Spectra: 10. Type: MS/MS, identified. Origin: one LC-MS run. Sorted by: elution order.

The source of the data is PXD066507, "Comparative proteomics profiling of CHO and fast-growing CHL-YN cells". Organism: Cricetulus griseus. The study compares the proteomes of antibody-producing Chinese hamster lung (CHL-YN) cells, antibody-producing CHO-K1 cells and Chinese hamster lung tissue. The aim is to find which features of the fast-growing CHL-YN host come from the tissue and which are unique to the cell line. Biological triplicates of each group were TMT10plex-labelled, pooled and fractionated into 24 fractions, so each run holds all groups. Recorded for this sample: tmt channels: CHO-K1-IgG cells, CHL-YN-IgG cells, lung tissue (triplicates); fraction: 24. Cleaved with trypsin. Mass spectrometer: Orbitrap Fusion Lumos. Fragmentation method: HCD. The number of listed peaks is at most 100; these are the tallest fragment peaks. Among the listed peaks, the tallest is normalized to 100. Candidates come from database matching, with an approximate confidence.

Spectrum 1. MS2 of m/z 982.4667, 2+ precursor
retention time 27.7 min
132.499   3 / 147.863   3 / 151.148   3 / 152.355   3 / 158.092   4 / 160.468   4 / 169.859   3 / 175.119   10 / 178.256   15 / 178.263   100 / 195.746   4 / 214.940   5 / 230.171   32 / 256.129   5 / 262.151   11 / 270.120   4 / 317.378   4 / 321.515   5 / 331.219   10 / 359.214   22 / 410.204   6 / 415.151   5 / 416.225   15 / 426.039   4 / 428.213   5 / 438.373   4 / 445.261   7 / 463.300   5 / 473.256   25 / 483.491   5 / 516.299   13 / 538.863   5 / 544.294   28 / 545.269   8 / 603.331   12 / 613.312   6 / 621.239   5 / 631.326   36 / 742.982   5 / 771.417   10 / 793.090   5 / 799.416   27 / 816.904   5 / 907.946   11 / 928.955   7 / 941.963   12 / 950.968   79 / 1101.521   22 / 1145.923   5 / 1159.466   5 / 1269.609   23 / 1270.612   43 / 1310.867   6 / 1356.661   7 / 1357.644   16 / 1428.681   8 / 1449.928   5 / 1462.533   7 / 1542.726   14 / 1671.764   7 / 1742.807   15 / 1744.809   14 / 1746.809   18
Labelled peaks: y1 +R (175.12) | y2 +S (262.15) | b1 +(+229.16)-E (359.21) | b2 +N (473.26) | b3 +A (544.29) | b4 +S (631.33) | b6 +PA (799.42) | y1-NH3 (158.09) | y4-CH4SO (416.23) | y5-CH4SO (545.27) | y11-CH4SO (1101.52) | y13-CH4SO (1269.61) | b4-H2O (613.31) | a1 (331.22) | a2 (445.26) | a3 (516.30) | a4 (603.33) | a6 (771.42) | int ASP (256.13) | int PGTTA (428.21) | tag ion (230.17)
Candidates, best first: {"(+229.16)-ENASPAPGTTAEEAM(+15.99)SR": "fairly confident, 90%"}

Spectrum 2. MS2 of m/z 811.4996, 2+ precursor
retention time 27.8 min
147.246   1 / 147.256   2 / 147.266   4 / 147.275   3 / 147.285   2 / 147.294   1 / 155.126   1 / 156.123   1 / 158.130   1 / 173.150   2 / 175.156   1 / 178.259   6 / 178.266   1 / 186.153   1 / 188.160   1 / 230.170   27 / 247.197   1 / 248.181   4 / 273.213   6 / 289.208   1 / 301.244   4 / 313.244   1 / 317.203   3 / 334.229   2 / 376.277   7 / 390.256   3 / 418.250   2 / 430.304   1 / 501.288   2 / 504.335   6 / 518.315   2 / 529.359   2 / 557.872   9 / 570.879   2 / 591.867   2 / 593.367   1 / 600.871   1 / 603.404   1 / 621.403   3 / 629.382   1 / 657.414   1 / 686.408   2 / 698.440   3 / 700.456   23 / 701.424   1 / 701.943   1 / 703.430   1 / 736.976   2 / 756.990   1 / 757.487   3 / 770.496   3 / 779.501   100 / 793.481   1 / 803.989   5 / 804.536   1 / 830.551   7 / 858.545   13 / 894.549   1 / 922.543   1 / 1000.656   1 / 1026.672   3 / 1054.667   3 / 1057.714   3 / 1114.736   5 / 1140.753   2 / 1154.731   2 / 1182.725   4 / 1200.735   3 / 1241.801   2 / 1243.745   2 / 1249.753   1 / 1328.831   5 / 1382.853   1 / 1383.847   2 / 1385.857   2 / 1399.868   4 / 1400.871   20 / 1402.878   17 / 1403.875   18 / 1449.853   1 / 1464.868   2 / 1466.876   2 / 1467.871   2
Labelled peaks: y1 +K(+229.16) (376.28) | y2 +Q (504.34) | y3 +V (603.40) | y4 +P (700.46) | y5 +K(+229.16) (1057.71) | y5++ (529.36) | b1 +(+229.16)-S (317.20) | b2 +T (418.25) | b4 +M(+15.99)K(+229.16) (922.54) | y6-CH4SO (1140.75) | y7-CH4SO (1241.80) | b3-CH4SO (501.29) | b4-CH4SO (858.55) | b6-CH4SO (1054.67) | b7-CH4SO (1182.73) | a1 (289.21) | a2 (390.26) | a4 (894.55) | prec-CH4SO++ (779.50) | tag ion (230.17)
Candidates, best first: {"(+229.16)-STM(+15.99)K(+229.16)PVQK(+229.16)": "fairly confident, 90%"}

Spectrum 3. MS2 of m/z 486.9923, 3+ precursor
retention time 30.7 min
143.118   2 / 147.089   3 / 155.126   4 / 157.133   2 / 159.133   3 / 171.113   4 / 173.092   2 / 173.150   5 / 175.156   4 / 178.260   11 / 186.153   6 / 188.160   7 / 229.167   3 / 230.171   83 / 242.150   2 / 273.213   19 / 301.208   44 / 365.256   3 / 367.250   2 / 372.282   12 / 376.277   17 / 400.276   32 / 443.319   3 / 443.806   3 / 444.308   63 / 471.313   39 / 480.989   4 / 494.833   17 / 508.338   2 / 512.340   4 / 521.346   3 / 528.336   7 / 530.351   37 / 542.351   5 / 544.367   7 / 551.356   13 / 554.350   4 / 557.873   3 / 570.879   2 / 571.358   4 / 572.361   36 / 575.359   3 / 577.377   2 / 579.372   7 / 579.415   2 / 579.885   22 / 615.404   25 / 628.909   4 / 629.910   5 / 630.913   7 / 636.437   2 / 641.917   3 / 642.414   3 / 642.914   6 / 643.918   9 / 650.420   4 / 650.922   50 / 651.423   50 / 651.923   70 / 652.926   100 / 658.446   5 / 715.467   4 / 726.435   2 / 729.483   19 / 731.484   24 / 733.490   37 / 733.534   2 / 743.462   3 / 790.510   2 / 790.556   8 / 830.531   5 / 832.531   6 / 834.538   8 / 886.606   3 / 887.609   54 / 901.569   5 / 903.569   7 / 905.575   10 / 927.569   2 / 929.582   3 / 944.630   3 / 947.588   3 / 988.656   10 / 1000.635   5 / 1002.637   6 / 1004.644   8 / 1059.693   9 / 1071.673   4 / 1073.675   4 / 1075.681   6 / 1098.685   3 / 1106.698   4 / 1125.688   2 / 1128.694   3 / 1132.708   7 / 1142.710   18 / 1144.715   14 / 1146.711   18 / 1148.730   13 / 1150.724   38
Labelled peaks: y1 +K(+229.16) (376.28) | y2 +K(+229.16) (733.53) | y3 +G (790.56) | y4 +P (887.61) | y4++ (444.31) | y5 +T (988.66) | y5++ (494.83) | y6 +A (1059.69) | y6++ (530.35) | y7++ +V (579.89) | b1 +(+229.16)-A (301.21) | b2 +V (400.28) | b3 +A (471.31) | b4 +T (572.36) | b6 +PG (726.44) | b7++ +K(+229.16) (542.35) | y6-H2O++ (521.35) | y7-H2O++ (570.88) | b4-H2O (554.35) | a1 (273.21) | a2 (372.28) | a3 (443.32) | a4 (544.37) | prec-H2O+++ (480.99) | int PGK(+229.16) (512.34) | tag ion (230.17)
Candidates, best first: {"(+229.16)-AVATPGK(+229.16)K(+229.16)": "confident, 99%"}

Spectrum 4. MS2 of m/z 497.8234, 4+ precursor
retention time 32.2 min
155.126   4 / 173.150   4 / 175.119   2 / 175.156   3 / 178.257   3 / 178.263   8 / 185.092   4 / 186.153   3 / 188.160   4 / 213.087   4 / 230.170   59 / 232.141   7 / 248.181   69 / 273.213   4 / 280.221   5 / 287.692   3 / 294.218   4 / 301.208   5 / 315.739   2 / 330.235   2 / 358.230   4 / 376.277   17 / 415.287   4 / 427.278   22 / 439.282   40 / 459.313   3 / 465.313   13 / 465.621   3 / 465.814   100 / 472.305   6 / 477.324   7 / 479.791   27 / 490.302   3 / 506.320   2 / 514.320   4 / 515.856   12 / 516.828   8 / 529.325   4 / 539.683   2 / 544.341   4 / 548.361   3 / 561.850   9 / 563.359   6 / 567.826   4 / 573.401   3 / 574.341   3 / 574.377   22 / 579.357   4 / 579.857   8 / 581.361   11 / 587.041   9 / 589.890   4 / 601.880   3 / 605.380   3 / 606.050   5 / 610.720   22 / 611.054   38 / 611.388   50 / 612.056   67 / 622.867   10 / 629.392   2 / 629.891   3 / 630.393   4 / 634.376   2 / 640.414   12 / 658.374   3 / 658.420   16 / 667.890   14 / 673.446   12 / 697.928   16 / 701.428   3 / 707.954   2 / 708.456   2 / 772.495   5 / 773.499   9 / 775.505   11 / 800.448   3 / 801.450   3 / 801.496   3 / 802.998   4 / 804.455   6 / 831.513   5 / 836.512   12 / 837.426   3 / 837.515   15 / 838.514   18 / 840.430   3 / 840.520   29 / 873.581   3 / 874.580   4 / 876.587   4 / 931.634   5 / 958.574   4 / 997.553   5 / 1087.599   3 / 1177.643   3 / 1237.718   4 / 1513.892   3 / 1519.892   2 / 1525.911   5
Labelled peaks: y1 +K(+229.16) (376.28) | y2 +T (477.32) | y3 +P (574.38) | y3++ (287.69) | y4 +V (673.45) | y7++ +K(+229.16)GD (601.88) | y8++ +G (630.39) | y10++ +AA (701.43) | b1++ +(+229.16)-K(+229.16) (294.22) | b7++ (658.42) | b7+++ (439.28) | b8++ +V (707.95) | b8+++ (472.31) | y2-H2O (459.31) | tag ion (230.17) | b8++ 13C (708.46)
Candidates, best first: {"(+229.16)-K(+229.16)AAGK(+229.16)GDVPTK(+229.16)": "fairly confident, 90%"}

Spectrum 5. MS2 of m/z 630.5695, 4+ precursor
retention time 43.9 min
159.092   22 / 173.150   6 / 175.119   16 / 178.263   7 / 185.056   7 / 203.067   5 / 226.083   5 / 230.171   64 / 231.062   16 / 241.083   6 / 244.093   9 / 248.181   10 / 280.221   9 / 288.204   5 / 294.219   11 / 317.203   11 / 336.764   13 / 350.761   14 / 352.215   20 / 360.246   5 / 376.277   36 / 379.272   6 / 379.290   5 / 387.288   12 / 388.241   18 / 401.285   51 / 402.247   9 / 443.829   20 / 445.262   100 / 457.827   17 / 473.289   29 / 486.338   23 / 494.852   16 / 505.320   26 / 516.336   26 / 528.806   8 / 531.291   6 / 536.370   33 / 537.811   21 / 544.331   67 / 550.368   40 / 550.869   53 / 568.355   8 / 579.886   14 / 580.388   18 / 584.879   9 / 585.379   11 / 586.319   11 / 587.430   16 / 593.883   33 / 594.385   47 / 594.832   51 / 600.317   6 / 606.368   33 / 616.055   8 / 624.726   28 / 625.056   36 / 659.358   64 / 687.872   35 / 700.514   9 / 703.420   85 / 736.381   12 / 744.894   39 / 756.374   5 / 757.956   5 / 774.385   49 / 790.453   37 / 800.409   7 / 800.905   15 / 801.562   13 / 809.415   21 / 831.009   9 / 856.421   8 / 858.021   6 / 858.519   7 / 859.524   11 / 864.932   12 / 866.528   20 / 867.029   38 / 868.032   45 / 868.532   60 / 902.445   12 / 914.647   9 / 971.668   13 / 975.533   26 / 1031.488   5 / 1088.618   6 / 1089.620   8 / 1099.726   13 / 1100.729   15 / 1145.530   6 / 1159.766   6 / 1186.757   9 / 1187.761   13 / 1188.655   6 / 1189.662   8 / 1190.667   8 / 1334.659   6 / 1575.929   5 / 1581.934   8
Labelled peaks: y1 +R (175.12) | y2 +I (288.20) | y3 +N (402.25) | y4 +E (531.29) | y6++ +GK(+229.16) (473.29) | y7++ +E (537.81) | y8 +N (1188.66) | y8++ (594.83) | y9++ +W (687.87) | y10++ +N (744.89) | y11++ +E (809.42) | b1 +(+229.16)-S (317.20) | b2 +A (388.24) | b3 +G (445.26) | b4 +V (544.33) | b5 +D (659.36) | b6 +D (774.39) | b7 +Q (902.45) | b8 +E (1031.49) | b9 +N (1145.53) | y7-H2O++ (528.81) | y8-NH3++ (586.32) | y10-NH3++ (736.38) | y11-H2O++ (800.41) | y11-NH3++ (800.91) | y12-NH3++ (864.93) | b6-H2O (756.37) | a2 (360.25) | a4 (516.34) | immonium W (159.09) | tag ion (230.17)
Candidates, best first: {"(+229.16)-SAGVDDQENWNEGK(+229.16)ENIR": "confident, 99%"}
Probable co-eluting peptide: (+229.16)-K(+229.16)ITIGQSPTEK(+229.16) (3+), giving y1 (376.28) | y2 (505.32) | y3 (606.37) | b2 (700.51) | y4 (703.42) | y5 (790.45) | b3 (801.56) | b4 (914.65) | b5 (971.67) | y7 (975.53) | y8 (1088.62) | b6 (1099.73) | b7 (1186.76) | y9 (1189.66)

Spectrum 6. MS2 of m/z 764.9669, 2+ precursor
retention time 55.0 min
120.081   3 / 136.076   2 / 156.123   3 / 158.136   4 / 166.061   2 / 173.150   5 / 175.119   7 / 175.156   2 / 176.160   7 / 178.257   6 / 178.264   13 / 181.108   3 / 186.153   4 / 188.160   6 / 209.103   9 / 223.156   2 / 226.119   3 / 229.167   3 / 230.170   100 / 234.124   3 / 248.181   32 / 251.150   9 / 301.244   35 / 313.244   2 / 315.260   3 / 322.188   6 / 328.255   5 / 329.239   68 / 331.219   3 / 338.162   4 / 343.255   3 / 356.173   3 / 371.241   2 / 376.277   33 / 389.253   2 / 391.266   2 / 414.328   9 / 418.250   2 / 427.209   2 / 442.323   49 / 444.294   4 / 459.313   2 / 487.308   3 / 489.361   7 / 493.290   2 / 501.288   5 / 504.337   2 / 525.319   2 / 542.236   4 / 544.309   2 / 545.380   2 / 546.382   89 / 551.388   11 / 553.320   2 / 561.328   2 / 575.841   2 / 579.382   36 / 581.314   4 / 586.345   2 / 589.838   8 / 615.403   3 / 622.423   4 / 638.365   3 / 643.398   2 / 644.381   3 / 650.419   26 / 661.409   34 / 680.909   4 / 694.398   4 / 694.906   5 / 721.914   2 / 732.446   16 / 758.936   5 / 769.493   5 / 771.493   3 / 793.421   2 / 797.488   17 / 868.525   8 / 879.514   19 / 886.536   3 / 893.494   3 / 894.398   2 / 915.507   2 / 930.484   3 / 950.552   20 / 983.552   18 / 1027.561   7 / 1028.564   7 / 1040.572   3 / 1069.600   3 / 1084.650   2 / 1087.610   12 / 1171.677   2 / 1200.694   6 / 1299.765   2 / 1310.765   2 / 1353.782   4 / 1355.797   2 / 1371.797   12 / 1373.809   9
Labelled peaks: y1 +K(+229.16) (376.28) | y2 +L (489.36) | y3 +G (546.38) | y4 +D (661.41) | y5 +A (732.45) | y6 +F (879.51) | y7 +A (950.55) | y8 +H (1087.61) | y8++ (544.31) | y9 +I (1200.69) | b1 +(+229.16)-V (329.24) | b2 +I (442.32) | b3 +H (579.38) | b4 +A (650.42) | b5 +F (797.49) | b6 +A (868.53) | b7 +D (983.55) | b8 +G (1040.57) | y4-H2O (643.40) | y4-NH3 (644.38) | y8-H2O (1069.60) | a1 (301.24) | a2 (414.33) | a3 (551.39) | a4 (622.42) | a5 (769.49) | int HA-CO (181.11) | int HA (209.10) | int IH-CO (223.16) | int IH (251.15) | int IHA (322.19) | int HAF (356.17) | int HAFA (427.21) | immonium F (120.08) | tag ion (230.17)
Candidates, best first: {"(+229.16)-VIHAFADGLK(+229.16)": "confident, 99%"}

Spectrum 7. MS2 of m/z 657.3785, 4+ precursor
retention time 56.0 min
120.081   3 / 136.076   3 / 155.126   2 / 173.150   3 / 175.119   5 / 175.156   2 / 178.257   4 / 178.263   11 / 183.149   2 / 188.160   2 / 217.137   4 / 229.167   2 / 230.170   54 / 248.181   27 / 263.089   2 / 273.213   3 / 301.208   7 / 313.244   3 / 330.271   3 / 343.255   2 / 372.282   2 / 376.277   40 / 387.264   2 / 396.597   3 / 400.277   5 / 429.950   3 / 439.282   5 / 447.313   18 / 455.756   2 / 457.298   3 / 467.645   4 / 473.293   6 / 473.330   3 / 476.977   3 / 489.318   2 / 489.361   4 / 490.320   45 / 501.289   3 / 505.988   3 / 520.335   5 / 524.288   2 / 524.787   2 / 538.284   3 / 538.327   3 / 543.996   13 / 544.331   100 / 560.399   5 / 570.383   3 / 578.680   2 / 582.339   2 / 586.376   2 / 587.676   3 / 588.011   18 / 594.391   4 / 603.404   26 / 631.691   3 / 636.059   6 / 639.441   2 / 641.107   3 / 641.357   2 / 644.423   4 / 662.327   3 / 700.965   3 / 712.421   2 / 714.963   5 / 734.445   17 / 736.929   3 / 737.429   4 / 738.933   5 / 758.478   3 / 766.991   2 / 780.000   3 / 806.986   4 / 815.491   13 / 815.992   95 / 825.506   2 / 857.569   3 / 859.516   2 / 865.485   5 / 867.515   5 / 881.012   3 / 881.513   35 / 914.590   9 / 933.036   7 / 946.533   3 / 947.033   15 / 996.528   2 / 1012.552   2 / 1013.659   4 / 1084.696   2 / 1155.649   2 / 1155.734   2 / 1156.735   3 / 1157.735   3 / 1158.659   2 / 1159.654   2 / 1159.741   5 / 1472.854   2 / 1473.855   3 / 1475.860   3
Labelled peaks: y1 +K(+229.16) (376.28) | y2 +N (490.32) | y3 +I (603.40) | y4 +M (734.45) | y5 +M (865.49) | y6 +M (996.53) | b4++ (594.39) | b4+++ (396.60) | b5+++ +Q (439.28) | b6++ +L (714.96) | b6+++ (476.98) | b7++ +S (758.48) | b7+++ (505.99) | b8++ +D (815.99) | b8+++ (544.33) | b9++ +M (881.51) | b9+++ (588.01) | b10++ +M (947.03) | b10+++ (631.69) | b11++ +M (1012.55) | y2-NH3 (473.29) | y3-NH3 (586.38) | b8-H2O++ (806.99) | int MM (263.09) | tag ion (230.17)
Candidates, best first: {"(+229.16)-K(+229.16)NK(+229.16)EQLSDMMMINK(+229.16)": "confident, 99%"}
Probable co-eluting peptide: (+229.16)-AVGPASILK(+229.16) (2+), giving b2 (400.28) | b3 (457.30) | y2 (489.36) | b6 (712.42) | b7 (825.51) | y6 (857.57) | y7 (914.59) | y8 (1013.66)

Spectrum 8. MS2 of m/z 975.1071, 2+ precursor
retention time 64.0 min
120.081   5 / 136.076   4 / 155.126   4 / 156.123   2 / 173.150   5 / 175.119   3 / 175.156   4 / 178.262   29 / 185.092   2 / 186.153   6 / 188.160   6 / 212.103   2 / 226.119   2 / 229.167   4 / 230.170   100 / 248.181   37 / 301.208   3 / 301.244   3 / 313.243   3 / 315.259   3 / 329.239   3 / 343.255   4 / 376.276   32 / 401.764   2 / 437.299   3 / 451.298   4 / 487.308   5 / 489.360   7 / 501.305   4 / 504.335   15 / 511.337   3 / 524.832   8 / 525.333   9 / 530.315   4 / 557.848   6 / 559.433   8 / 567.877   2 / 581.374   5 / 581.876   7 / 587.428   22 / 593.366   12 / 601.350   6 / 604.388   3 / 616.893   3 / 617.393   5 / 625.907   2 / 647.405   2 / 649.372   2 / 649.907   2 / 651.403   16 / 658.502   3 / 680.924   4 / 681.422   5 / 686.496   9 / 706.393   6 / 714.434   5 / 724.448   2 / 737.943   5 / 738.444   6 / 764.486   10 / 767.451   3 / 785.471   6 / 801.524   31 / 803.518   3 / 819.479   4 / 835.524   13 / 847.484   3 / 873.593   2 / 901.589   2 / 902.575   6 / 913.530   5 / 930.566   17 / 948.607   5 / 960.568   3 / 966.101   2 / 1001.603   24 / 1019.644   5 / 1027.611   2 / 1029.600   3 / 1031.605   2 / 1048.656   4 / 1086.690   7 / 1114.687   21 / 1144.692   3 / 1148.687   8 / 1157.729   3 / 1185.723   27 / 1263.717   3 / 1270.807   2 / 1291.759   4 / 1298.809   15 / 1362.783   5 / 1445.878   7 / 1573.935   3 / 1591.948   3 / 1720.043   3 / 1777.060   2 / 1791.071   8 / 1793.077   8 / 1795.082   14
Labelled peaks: y1 +K(+229.16) (376.28) | y2 +Q (504.34) | y3 +F (651.40) | y4 +L (764.49) | y5 +A (835.52) | y6 +I (948.61) | y7 +A (1019.64) | y8 +E (1148.69) | y9 +D (1263.72) | y10 +V (1362.78) | b1 +(+229.16)-K(+229.16) (587.43) | b2 +V (686.50) | b3 +D (801.52) | b4 +E (930.57) | b5 +A (1001.60) | b5++ (501.31) | b6 +I (1114.69) | b6++ (557.85) | b7 +A (1185.72) | b7++ (593.37) | b8 +L (1298.81) | b8++ (649.91) | b9 +F (1445.88) | b10 +Q (1573.94) | y2-NH3 (487.31) | b9-H2O++ (714.43) | a1 (559.43) | a2 (658.50) | a4 (902.58) | a6 (1086.69) | a7 (1157.73) | a8 (1270.81) | prec-H2O++ (966.10) | immonium F (120.08) | tag ion (230.17)
Candidates, best first: {"(+229.16)-K(+229.16)VDEAIALFQK(+229.16)": "confident, 99%"}

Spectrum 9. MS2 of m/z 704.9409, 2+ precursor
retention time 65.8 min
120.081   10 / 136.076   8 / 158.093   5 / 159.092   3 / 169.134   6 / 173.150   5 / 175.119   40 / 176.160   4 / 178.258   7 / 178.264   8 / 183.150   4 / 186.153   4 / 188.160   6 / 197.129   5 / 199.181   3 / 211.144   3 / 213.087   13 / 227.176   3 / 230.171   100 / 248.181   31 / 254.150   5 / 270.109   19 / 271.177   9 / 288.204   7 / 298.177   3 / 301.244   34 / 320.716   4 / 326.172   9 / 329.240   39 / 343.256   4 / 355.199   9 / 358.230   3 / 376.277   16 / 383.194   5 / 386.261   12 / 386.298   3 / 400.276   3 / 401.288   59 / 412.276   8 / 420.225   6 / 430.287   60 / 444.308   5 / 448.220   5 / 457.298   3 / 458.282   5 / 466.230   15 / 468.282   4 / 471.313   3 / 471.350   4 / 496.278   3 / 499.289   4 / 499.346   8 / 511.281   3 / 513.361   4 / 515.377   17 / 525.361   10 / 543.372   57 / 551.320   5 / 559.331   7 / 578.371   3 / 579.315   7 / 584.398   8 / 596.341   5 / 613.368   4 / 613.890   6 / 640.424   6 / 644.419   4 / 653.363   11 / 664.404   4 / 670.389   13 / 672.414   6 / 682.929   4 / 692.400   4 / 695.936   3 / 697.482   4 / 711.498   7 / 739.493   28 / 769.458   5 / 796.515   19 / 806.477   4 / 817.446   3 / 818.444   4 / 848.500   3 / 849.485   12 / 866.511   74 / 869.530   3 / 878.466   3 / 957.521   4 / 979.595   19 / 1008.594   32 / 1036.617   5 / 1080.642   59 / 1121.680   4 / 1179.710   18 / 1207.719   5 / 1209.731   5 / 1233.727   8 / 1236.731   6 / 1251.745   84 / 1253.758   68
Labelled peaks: y1 +R (175.12) | y2 +L (288.20) | y3 +I (401.29) | y5 +PD (613.37) | y6 +G (670.39) | y7 +V (769.46) | y8 +P (866.51) | y9 +L (979.60) | y10 +T (1080.64) | b1 +(+229.16)-V (329.24) | b2 +T (430.29) | b3 +L (543.37) | b4 +P (640.42) | b5 +V (739.49) | b6 +G (796.52) | b8 +PD (1008.59) | b9 +I (1121.68) | y1-NH3 (158.09) | y2-NH3 (271.18) | y4-NH3 (499.29) | y5-NH3 (596.34) | y6-NH3 (653.36) | y8-H2O (848.50) | y8-NH3 (849.49) | b2-H2O (412.28) | b3-H2O (525.36) | a1 (301.24) | a3 (515.38) | a5 (711.50) | prec-H2O++ (695.94) | int PV-CO (169.13) | int LP-CO (183.15) | int PV (197.13) | int IL-CO (199.18) | int LP (211.14) | int PD (213.09) | int IL (227.18) | int PVG (254.15) | int GPD (270.11) | int PDI (326.17) | int GPDI (383.19) | int PVGPD (466.23) | int PVGPDI (579.32) | tag ion (230.17)
Candidates, best first: {"(+229.16)-VTLPVGPDILR": "confident, 99%"}

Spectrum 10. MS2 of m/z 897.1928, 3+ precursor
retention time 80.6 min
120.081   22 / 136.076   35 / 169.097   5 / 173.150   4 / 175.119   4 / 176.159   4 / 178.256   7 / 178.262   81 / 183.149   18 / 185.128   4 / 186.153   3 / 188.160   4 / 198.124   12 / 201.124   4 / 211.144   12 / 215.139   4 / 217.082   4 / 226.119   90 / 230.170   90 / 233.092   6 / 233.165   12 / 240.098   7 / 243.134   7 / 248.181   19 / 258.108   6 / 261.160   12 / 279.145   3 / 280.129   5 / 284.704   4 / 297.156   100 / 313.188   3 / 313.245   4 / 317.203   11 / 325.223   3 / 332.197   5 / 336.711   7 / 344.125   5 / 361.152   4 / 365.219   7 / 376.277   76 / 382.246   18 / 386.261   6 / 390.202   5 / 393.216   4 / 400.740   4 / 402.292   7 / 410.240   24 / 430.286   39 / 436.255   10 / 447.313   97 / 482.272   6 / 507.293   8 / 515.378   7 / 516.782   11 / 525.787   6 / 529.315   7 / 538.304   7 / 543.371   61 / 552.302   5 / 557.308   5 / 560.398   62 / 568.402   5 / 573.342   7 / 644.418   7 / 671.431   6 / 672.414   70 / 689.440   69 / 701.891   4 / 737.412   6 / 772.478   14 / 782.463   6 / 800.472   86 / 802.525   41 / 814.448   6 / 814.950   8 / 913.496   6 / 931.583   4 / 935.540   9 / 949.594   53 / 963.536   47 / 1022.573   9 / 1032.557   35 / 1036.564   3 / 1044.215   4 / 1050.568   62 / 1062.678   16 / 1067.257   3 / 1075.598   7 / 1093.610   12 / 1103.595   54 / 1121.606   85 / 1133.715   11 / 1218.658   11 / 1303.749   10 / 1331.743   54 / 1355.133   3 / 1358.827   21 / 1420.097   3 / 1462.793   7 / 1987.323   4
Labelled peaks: y1 +K(+229.16) (376.28) | y2 +A (447.31) | y3 +L (560.40) | y4 +E (689.44) | y5 +L (802.53) | y6 +F (949.59) | y7 +I (1062.68) | y8 +A (1133.72) | y10 +PQ (1358.83) | b1 +(+229.16)-S (317.20) | b2 +L (430.29) | b3 +I (543.37) | b4 +E (672.41) | b5 +Q (800.47) | b6 +Y (963.54) | b7 +S (1050.57) | b8 +A (1121.61) | b9 +P (1218.66) | b10 +L (1331.74) | y4-H2O (671.43) | y4-NH3++ (336.71) | y6-H2O (931.58) | b5-H2O (782.46) | b7-H2O (1032.56) | b8-H2O (1103.60) | a2 (402.29) | a3 (515.38) | a4 (644.42) | a5 (772.48) | a6 (935.54) | a7 (1022.57) | a8 (1093.61) | a10 (1303.75) | int AP (169.10) | int PL-CO (183.15) | int AI (185.13) | int PQ-CO (198.12) | int PL (211.14) | int IE-CO (215.14) | int PQ (226.12) | int IF-CO (233.17) | int EQ-H2O (240.10) | int IE (243.13) | int EQ (258.11) | int IF (261.16) | int PQA (297.16) | int QAI (313.19) | int AIF (332.20) | int FLE (390.20) | int LPQA (410.24) | int PLPQ (436.26) | int PLPQA (507.29) | int PQAIF (557.31) | immonium F (120.08) | immonium Y (136.08) | tag ion (230.17)
Candidates, best first: {"(+229.16)-SLIEQYSAPLPQAIFLELAK(+229.16)": "confident, 99%"}